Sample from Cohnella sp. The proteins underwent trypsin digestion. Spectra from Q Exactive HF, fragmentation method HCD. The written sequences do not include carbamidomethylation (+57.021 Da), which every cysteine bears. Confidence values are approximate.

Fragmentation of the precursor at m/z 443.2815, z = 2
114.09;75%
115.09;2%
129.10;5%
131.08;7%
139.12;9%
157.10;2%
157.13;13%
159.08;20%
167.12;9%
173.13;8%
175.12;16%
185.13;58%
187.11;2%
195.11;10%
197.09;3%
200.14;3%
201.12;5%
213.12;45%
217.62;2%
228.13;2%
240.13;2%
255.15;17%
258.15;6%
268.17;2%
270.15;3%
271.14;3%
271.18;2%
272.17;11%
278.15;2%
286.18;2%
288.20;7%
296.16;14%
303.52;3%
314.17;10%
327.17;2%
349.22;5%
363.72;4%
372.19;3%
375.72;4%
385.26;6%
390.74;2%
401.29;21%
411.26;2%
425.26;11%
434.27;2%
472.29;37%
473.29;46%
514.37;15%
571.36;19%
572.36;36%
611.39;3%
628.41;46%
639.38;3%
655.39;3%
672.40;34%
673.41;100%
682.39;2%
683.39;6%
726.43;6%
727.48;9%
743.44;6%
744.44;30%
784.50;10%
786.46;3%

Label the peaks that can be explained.
131.08 = a2, 159.08 = b2, 175.12 = y1, 240.13 = b3-H2O, 258.15 = b3, 271.18 = y2-NH3, 288.20 = y2, 372.19 = b4, 401.29 = y3, 514.37 = y4, 611.39 = y5-NH3, 628.41 = y5, 727.48 = y6, 784.50 = y7

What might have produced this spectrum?
  TGVNIILR (99%)